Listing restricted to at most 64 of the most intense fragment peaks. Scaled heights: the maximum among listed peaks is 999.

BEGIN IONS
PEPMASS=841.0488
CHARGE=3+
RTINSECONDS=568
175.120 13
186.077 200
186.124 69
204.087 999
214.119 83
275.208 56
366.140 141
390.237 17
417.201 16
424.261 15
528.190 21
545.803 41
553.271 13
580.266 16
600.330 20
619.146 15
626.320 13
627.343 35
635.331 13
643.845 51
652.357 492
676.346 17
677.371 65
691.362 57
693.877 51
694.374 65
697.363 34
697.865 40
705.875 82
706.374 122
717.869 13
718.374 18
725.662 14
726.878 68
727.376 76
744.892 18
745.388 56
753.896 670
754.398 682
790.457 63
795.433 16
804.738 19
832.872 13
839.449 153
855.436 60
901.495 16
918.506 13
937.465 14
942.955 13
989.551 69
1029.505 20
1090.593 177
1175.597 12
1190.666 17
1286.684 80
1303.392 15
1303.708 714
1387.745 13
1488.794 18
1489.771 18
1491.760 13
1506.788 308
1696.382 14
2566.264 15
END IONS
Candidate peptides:
#1 N[Glycan:HexNAc2Hex5]VTAQIC[Propionamide]IDKK via the M+1 peak [probable, 90%]
Modifications: an N-glycan of composition HexNAc2Hex5 on N1 and propionamide on C7; Chemical formula: C101H174N18O53S; Share of listed intensity explained: 79%; From protein: Collagen alpha-1(VI) chain (COL6A1, P12109); Location: 804-814; Organism: Homo sapiens; Precursor neutral mass: 2520.125 Da (M+1 peak); Order not shown by the fragments: N1-V2, C7-I8
Peak annotations:
204.087: HexNAc oxonium
1303.708: Y0
754.398: Y1 2+ 13C
753.896: Y1 2+
652.357: Y0 2+
1506.788: Y1
186.077: HexNAc-H2O oxonium
1090.593: y9
366.140: HexHexNAc oxonium
214.119: b2
186.124: a2
989.551: y8
677.371: y5
790.457: y6
855.436: Y2 2+
275.208: y2
545.803: y9 2+
627.343: b6
528.190: Hex2HexNAc oxonium
1029.505: b9
390.237: y3
901.495: y7-NH3
918.506: y7

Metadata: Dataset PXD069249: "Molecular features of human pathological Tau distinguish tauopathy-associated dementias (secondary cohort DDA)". The biological source of the sample is Homo sapiens. Sample details: material: brain tissue, Brodmann area 39; extract: sarkosyl-insoluble fraction; clinical group: progressive supranuclear palsy. Protease used: trypsin. Instrument used: Q Exactive HF. Fragmentation used: HCD.